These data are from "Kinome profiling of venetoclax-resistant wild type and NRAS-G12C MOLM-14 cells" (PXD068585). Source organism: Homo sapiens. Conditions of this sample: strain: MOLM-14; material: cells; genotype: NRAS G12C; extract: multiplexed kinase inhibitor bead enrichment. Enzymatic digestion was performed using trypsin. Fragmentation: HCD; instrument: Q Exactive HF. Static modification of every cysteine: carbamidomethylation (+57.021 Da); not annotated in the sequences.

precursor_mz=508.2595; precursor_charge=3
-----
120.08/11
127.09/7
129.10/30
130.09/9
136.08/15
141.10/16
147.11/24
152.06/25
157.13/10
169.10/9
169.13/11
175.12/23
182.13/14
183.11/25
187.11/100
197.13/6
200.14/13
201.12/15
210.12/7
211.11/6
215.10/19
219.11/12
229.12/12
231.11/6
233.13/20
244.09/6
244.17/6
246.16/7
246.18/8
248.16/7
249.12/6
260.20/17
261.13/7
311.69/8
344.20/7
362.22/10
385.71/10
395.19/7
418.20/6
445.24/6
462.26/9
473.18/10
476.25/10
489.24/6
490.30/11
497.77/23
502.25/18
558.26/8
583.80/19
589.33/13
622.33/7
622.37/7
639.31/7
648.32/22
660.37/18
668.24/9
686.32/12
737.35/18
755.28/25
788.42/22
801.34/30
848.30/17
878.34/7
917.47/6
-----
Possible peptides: {"QVEGDAAETPPRPR": 0.99}
Modified residues: none | Error: +2.0 ppm | Share of listed intensity explained: 19% | Bonds covered: 7 of 13 | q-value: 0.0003 | Source protein: Dual specificity mitogen-activated protein kinase kinase 1 (MAP2K1, Q02750) | Position in protein: 278-291 | Organism: Homo sapiens | Neutral mass: 1521.757 Da | Specificity: one end was not made by the enzyme | Residues the ladder does not order: Q1-V2, G4-D5, A7-E8, P10-P13
Ions assigned:
497.77,y9^2
175.12,y1
648.32,y12^2
583.80,y11^2
502.25,precursor-H2O^3
200.14,a2
362.22,y6^2
462.26,y8^2
311.69,y5^2
639.31,y12-H2O^2
622.37,y5
210.12,b2-H2O
211.11,b2-NH3